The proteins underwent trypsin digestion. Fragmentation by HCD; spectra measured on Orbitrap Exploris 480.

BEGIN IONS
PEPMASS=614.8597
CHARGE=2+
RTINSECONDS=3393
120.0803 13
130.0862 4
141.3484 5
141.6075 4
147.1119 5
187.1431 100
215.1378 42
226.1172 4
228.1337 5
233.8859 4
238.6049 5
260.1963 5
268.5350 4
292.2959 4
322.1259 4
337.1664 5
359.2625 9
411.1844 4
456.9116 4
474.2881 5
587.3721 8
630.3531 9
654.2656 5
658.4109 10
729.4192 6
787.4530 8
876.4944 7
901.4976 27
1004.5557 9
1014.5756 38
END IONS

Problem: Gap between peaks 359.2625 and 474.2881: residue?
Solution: The difference is 115.0256, which corresponds to aspartate (D), residue mass 115.0269.

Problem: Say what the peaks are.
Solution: 147.1119 [y1] | 260.1963 [y2] | 359.2625 [y3] | 474.2881 [y4] | 587.3721 [y5] | 658.4109 [y6] | 787.4530 [y7] | 901.4976 [y8] | 1014.5756 [y9] | 215.1378 [b2] | 130.0862 [y1-17] | 187.1431 [a2] | 228.1337 [internal IN]

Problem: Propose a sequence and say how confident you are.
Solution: TIINEALDVLK
ID confidence: firm, 99%

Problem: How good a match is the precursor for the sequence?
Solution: Error -2.1 ppm vs. calculated m/z 614.8610.

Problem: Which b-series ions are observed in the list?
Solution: b2.

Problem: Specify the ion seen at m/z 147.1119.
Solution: m/z 147.1119 is labelled y1, which refers to the last residue (K), charge 1+.

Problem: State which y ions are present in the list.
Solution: y1, y2, y3, y4, y5, y6, y7, y8 and y9.